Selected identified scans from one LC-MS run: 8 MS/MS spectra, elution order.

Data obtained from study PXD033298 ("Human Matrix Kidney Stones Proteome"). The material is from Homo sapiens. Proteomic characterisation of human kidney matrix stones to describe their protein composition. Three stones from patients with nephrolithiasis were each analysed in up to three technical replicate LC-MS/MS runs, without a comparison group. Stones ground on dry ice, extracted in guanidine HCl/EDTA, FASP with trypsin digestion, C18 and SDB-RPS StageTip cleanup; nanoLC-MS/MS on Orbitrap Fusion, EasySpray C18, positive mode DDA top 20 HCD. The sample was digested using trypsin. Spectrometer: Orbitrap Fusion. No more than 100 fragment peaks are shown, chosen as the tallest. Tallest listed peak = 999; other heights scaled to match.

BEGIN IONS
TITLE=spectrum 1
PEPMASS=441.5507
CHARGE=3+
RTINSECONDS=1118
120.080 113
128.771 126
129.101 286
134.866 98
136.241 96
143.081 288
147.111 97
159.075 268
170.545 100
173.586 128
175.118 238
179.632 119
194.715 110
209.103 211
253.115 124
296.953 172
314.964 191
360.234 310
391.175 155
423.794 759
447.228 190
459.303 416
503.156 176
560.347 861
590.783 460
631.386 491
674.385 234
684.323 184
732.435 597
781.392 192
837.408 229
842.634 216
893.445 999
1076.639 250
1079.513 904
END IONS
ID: AATGEC[+58.0055]TATVGKR (good, 90%)
Protein match: Kininogen-1 (KNG1, P01042) | Location: 102-114 | Observed mass: 1321.630 Da
Interpreted peaks: 893.445 (y(8)), 1079.513 (y(10)), 560.347 (y(5)), 732.435 (y(7)), 631.386 (y(6)), 590.783 (y(11)²⁺), 459.303 (y(4)), 360.234 (y(3)), 143.081 (b(2)), 159.075 (int TG), 175.118 (y(1)), 447.228 (y(8)²⁺)

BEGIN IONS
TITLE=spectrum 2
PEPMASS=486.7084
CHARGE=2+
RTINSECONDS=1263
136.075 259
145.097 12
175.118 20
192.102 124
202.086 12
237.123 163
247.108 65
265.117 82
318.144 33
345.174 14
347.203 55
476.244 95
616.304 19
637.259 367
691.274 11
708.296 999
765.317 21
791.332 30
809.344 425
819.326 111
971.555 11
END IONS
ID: YTAC[+58.0055]ETAR (good, 90%)
Protein match: Prothrombin (F2, P00734) | Location: 87-94 | Observed mass: 971.402 Da
Interpreted peaks: 708.296 (y(6)), 809.344 (y(7)), 637.259 (y(5)), 136.075 (Imm-Y), 237.123 (a(2)), 476.244 (y(4)), 265.117 (b(2)), 247.108 (b(2)-H2O), 347.203 (y(3)), 318.144 (b(3)-H2O), 791.332 (y(7)-H2O), 175.118 (y(1)), 691.274 (y(6)-NH3)

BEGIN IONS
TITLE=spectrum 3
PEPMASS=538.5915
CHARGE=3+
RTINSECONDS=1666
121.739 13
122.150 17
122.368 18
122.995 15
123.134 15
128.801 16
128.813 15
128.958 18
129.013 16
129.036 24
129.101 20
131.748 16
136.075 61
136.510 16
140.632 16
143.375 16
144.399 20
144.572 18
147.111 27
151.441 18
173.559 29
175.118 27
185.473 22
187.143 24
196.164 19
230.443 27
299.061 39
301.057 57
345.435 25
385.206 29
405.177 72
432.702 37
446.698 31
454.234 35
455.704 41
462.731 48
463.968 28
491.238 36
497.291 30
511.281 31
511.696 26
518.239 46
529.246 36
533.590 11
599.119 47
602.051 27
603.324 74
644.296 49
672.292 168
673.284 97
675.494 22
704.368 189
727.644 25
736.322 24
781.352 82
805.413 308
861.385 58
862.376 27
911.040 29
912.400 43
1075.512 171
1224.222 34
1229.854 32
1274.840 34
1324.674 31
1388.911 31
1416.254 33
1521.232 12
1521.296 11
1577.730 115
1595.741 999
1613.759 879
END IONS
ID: RAPWC[+58.0055]HTTNSQVR (good, 90%)
Protein match: Plasminogen (PLG, P00747) | Location: 331-343 | Observed mass: 1612.753 Da
Interpreted peaks: 1613.759 (prec), 805.413 (y(7)), 704.368 (y(6)), 672.292 (b(5)), 603.324 (y(5)), 405.177 (b(6)²⁺), 644.296 (a(5)), 462.731 (y(8)-H2O²⁺), 455.704 (b(7)²⁺), 511.281 (b(4)), 446.698 (b(7)-H2O²⁺), 175.118 (y(1))

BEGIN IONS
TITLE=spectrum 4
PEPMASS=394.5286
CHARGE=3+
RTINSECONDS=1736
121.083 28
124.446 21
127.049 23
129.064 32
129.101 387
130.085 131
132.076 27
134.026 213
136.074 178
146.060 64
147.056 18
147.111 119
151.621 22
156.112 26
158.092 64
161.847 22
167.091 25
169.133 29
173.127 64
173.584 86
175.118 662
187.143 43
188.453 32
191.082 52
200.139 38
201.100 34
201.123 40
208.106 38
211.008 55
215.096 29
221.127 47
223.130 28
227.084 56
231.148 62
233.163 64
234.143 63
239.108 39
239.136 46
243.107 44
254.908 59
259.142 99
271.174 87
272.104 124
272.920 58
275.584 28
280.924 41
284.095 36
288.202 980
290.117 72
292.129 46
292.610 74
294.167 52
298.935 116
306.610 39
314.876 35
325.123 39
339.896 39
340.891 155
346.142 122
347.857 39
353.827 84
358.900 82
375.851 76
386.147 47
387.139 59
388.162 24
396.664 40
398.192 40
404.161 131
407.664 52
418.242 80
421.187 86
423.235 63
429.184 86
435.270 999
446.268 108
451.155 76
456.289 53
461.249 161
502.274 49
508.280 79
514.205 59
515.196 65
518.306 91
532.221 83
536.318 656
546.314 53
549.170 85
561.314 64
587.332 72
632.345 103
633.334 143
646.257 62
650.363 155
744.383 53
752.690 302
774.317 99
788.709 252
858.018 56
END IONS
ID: C[+58.0055]KNQNTFLR (good, 90%)
Protein match: Eosinophil cationic protein (RNASE3, P12724) | Location: 64-72 | Observed mass: 1180.564 Da
Interpreted peaks: 435.270 (y(3)), 288.202 (y(2)), 175.118 (y(1)), 536.318 (y(4)), 134.026 (a(1)), 650.363 (y(5)), 633.334 (y(5)-NH3), 404.161 (b(3)), 272.104 (b(2)-H2O), 632.345 (y(5)-H2O), 518.306 (y(4)-H2O), 271.174 (y(2)-NH3), 532.221 (b(4)), 418.242 (y(3)-NH3), 290.117 (b(2)), 515.196 (b(4)-NH3), 158.092 (y(1)-NH3), 646.257 (b(5)), 514.205 (b(4)-H2O), 387.139 (b(3)-NH3), 502.274 (y(8)-NH3²⁺), 386.147 (b(3)-H2O), 243.107 (int NQ)

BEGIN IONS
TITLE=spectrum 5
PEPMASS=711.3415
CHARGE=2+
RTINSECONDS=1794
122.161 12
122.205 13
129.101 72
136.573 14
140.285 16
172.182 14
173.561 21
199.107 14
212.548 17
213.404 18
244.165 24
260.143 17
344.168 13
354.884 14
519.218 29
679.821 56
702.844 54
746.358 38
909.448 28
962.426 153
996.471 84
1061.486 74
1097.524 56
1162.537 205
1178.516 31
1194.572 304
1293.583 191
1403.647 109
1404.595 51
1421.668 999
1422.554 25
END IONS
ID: KMTVTDQVNC[+58.0055]PK (good, 90%)
Protein match: Apolipoprotein D (APOD, P05090) | Location: 176-187 | Observed mass: 1420.668 Da
Interpreted peaks: 1421.668 (prec), 1162.537 (y(10)), 1293.583 (y(11)), 962.426 (y(8)), 1061.486 (y(9)), 129.101 (y(1)-H2O), 746.358 (y(6)), 1178.516 (b(10)), 519.218 (y(4)), 244.165 (y(2)), 260.143 (b(2)), 344.168 (b(3)-NH3)

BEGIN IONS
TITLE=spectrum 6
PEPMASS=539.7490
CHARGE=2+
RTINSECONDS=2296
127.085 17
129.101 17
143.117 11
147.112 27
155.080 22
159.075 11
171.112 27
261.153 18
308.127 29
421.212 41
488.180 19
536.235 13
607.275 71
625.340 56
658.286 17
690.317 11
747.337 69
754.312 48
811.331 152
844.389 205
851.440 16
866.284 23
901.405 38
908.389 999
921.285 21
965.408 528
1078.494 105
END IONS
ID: LGPGM[+15.9949]ADIC[+58.0055]K (good, 90%)
Protein match: Prosaposin (PSAP, P07602) | Location: 233-242 | Observed mass: 1077.483 Da
Interpreted peaks: 908.389 (y(8)), 965.408 (y(9)), 844.389 (y(8)-CH4SO), 811.331 (y(7)), 1078.494 (prec), 607.275 (y(5)), 747.337 (y(7)-CH4SO), 754.312 (y(6)), 421.212 (y(3)), 901.405 (y(9)-CH4SO), 308.127 (y(2)), 171.112 (b(2)), 147.112 (y(1)), 155.080 (int GP), 488.180 (int PGM[+15.9949]AD), 658.286 (b(7)), 129.101 (y(1)-H2O), 127.085 (int GP-CO), 536.235 (y(4)), 143.117 (a(2)), 690.317 (y(6)-CH4SO)

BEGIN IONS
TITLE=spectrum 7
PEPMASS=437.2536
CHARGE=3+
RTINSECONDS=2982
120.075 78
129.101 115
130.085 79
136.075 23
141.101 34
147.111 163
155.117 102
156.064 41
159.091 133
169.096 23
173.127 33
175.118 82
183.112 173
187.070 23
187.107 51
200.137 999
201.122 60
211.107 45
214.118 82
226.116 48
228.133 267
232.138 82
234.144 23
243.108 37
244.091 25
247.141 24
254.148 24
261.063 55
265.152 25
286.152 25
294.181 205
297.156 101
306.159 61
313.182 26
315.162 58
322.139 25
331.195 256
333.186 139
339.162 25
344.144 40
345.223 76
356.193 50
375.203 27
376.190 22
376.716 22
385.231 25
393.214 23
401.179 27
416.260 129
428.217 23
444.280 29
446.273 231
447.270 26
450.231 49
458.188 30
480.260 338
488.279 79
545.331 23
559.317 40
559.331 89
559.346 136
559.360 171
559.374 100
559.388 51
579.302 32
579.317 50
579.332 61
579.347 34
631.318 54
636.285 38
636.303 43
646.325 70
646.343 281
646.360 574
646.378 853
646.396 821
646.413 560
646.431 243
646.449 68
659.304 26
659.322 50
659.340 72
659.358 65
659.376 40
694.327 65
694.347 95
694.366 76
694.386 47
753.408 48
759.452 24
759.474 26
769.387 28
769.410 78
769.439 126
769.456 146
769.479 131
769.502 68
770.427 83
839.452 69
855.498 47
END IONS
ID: QNLLAPQTLPSK (good, 90%)
Elemental formula: C58H100N16O18 | Protein match: Isoform 2 of Osteopontin (SPP1, P10451-5) | Location: 52-63 | Observed mass: 1308.739 Da
Interpreted peaks: 331.195 (y(3)), 147.111 (y(1)), 129.101 (y(1)-H2O), 770.427 (y(7)), 130.085 (y(1)-NH3), 356.193 (b(3)), 753.408 (y(7)-NH3), 243.108 (b(2)), 444.280 (y(4)), 313.182 (y(3)-H2O), 339.162 (b(3)-NH3), 234.144 (y(2)), 545.331 (y(5)), 376.716 (y(7)-H2O²⁺)

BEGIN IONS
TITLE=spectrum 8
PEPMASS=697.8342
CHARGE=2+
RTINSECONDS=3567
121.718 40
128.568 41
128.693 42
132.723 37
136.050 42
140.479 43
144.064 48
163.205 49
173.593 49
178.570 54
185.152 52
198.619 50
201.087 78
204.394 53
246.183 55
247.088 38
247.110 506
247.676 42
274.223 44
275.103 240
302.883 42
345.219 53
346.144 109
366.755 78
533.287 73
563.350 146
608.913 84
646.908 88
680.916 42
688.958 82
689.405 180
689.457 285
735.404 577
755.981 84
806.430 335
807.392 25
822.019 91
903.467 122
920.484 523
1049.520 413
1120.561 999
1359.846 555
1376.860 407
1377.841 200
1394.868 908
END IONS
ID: C[+58.0055]LAENAGDVAFVK (good, 90%)
Protein match: Lactotransferrin (LTF, P02788) | Location: 553-565 | Observed mass: 1393.654 Da
Interpreted peaks: 1120.561 (y(11)), 735.404 (y(7)), 920.484 (y(9)), 247.110 (a(2)), 1049.520 (y(10)), 806.430 (y(8)), 275.103 (b(2)), 563.350 (y(5)), 903.467 (y(9)-NH3), 346.144 (b(3)), 201.087 (int AE), 246.183 (y(2))